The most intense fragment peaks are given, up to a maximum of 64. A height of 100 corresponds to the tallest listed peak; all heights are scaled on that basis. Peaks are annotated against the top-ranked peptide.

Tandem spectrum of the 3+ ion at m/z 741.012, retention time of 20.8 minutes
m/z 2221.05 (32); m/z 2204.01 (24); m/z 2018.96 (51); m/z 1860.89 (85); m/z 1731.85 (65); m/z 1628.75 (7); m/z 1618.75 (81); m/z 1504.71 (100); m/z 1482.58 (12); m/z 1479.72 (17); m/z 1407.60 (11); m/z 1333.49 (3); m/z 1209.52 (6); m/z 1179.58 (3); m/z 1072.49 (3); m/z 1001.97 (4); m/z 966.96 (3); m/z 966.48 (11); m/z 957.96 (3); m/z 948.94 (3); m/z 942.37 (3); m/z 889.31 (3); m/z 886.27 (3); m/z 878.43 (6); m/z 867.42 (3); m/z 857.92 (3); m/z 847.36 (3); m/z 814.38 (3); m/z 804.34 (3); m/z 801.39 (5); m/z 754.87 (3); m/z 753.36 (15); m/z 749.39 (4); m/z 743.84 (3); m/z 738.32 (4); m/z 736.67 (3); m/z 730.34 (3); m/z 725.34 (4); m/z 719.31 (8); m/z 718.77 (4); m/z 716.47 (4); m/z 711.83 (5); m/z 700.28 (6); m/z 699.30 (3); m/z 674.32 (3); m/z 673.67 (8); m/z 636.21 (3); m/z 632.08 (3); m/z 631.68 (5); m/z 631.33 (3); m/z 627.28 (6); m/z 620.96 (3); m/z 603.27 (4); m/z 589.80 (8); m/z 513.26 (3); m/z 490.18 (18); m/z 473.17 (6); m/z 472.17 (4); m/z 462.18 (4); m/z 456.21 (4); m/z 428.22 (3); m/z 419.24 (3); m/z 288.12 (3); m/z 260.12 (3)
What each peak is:
| m/z | ion |
|---|---|
| 749.39 | y6 |
| 878.43 | y7 +E |
| 589.80 | y10^2+ +DGK |
| 1504.71 | y13 +PND |
| 1618.75 | y14 +N |
| 1731.85 | y15 +L |
| 1860.89 | y16 +E |
| 966.48 | y17^2+ +A |
| 2018.96 | y18 +S |
| 490.18 | b5 |
| 603.27 | b6 +L |
| 814.38 | b8 +NP |
| 743.84 | y13-H2O^2+ |
| 801.39 | y14-NH3^2+ |
| 857.92 | y15-NH3^2+ |
| 957.96 | y17-NH3^2+ |
| 472.17 | b5-H2O |
| 699.30 | b7-H2O |
| 700.28 | b7-NH3 |
| 288.12 | internal-SAE |
| 428.22 | internal-AELN |
| 627.28 | internal-PNDDGK |
ID: SDSAELNPNDDGKEEGFLQR, 0.90
Modified residues: none
Formula: C91H141N27O38
Explained intensity: 65%
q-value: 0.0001
Order not fixed by the main ion series: S1-D2, N9-D10, D11-K13, E15-R20

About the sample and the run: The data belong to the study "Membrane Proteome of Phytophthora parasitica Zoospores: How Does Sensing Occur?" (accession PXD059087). Sample: Phytophthora nicotianae. The proteins were cleaved with trypsin. Recorded on timsTOF Pro.